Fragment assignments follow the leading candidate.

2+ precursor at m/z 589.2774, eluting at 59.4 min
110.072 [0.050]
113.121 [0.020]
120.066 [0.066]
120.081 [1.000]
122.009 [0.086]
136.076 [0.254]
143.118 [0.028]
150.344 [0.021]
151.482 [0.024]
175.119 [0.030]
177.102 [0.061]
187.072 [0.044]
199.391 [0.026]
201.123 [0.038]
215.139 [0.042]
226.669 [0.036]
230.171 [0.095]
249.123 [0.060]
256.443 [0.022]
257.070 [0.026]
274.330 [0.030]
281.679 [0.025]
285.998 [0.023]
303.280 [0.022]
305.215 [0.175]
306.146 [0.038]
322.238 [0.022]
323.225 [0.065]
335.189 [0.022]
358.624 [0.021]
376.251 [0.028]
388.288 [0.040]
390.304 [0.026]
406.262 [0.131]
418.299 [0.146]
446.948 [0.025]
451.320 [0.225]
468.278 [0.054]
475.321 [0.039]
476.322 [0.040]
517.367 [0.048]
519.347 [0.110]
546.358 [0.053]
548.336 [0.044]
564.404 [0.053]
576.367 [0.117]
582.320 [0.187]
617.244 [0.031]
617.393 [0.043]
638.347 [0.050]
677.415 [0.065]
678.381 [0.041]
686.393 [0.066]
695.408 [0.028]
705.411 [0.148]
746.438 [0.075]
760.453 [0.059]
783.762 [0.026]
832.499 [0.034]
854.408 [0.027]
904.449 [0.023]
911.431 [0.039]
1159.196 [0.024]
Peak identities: 120.07 = y1 | 406.26 = b1 | 519.35 = b2 | 576.37 = b3 | 705.41 = b4 | 854.41 = b5 | 911.43 = b6 | 249.12 = y2-H2O | 306.15 = y3-H2O | 677.42 = a4 | 120.08 = F immonium | 305.22 = tag ion
Shortlist:
- (+304.21)-TLGEC(+45.99)GFT (confident, 99%)
PTMs: a TMTpro tag on the N-terminus and methylthio (MMTS) blocking on C5
Intensity explained: 43%
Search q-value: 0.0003
Source protein: Elongin-B (ELOB, Q15370)
Protein's organism: Homo sapiens
Measured neutral mass: 1176.540 Da
Termini: one end was not made by the enzyme
Order taken from the database: none

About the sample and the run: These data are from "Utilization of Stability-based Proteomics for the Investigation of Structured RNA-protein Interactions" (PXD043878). The sample is from Homo sapiens. Recorded for this sample: strain: LNCaP; material: nuclear lysate. Protein digestion was performed with trypsin. The fragmentation method was HCD, and the measurements were made on Orbitrap Exploris 480.